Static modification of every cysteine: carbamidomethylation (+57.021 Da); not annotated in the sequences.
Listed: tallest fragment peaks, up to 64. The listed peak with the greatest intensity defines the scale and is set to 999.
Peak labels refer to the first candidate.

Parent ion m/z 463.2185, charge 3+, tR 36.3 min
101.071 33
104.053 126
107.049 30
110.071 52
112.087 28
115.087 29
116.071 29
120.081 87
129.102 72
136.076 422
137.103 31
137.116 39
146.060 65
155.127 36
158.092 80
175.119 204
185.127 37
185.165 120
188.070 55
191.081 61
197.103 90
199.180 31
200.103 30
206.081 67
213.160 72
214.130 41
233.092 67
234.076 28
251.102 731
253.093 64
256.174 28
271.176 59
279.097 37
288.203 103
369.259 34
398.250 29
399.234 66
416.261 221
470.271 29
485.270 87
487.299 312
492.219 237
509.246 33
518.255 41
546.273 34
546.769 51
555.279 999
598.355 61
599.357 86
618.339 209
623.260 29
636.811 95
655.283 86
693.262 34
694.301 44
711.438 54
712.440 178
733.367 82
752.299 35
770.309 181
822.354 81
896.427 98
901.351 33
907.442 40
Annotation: {"y1 +R": 175.119, "y2 +L": 288.203, "y3 +Q": 416.261, "y4 +A": 487.299, "y5 +M": 618.339, "y6 +D": 733.367, "y7 +Y": 896.427, "y9++ +GR": 555.279, "y10++ +Y": 636.811, "b2 +DY": 279.097, "b4 +GR": 492.219, "b5 +Y": 655.283, "b6 +D": 770.309, "b7 +M": 901.351, "y1-NH3": 158.092, "y2-NH3": 271.176, "y3-H2O": 398.250, "y3-NH3": 399.234, "y4-NH3": 470.271, "y8-NH3++": 518.255, "y9-H2O++": 546.273, "y9-NH3++": 546.769, "b6-H2O": 752.299, "a2": 251.102, "int. AQ": 200.103, "int. GR": 214.130, "imm. Q": 101.071, "imm. M": 104.053, "imm. R-NH3": 112.087, "imm. Y": 136.076}
Possible peptides:
1) DYGRYDMAQLR, probability 0.99
Calculated monoisotopic mass: 1386.6350 Da
Error: -1.0 ppm
Share of listed intensity explained: 71%
Precursor neutral mass: 1386.634 Da

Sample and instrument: Sample: Homo sapiens. Sample details: strain: HEK293; material: cells; extract: total proteome; method: SILAC labelling; fraction: 09. The digestion used trypsin. The technique used to fragment the peptides was HCD.